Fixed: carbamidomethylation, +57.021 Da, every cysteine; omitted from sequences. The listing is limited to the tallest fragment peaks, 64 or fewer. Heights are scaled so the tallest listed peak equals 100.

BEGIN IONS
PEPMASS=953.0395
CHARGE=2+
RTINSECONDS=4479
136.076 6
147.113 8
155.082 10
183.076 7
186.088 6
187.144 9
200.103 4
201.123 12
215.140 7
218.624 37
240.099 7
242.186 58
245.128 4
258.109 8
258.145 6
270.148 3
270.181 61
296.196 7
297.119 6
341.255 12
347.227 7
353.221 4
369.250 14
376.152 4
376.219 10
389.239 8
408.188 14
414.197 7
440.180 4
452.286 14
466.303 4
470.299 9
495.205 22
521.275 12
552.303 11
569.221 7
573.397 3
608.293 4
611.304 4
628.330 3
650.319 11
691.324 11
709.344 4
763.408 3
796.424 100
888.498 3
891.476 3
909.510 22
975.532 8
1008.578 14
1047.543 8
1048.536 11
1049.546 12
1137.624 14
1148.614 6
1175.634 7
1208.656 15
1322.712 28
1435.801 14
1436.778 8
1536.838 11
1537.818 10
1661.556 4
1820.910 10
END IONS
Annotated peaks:
| m/z | ion |
|---|---|
| 136.076 | Imm-Y |
| 147.113 | y1 |
| 186.088 | internal NA |
| 187.144 | internal TL-CO |
| 201.123 | internal VT |
| 215.140 | internal TL |
| 242.186 | a2 |
| 245.128 | internal PF |
| 258.145 | y2-H2O |
| 270.181 | b2 |
| 341.255 | a3 |
| 369.250 | b3 |
| 389.239 | y3 |
| 414.197 | internal NAEV |
| 452.286 | b4-H2O |
| 470.299 | b4 |
| 521.275 | internal IPFY |
| 552.303 | y4 |
| 650.319 | internal PFYLE |
| 796.424 | y6 |
| 909.510 | y7 |
| 1008.578 | y8 |
| 1137.624 | y9 |
| 1208.656 | y10 |
| 1322.712 | y11 |
| 1536.838 | y13 |
Match: K[Formyl]LVTLNAEVIPFYLEK, probability 0.90
Mass error: -0.8 ppm
Matched intensity: 61%
Observed mass: 1904.064 Da
Order taken from the database: K1-L2, P11-F12, L14-E15

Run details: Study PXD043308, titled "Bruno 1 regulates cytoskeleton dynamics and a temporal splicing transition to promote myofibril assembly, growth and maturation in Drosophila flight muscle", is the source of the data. Sample species: Drosophila melanogaster. Sample details: material: flight muscle. Proteolysis: trypsin. Instrument used: Q Exactive HF. Fragmentation used: HCD.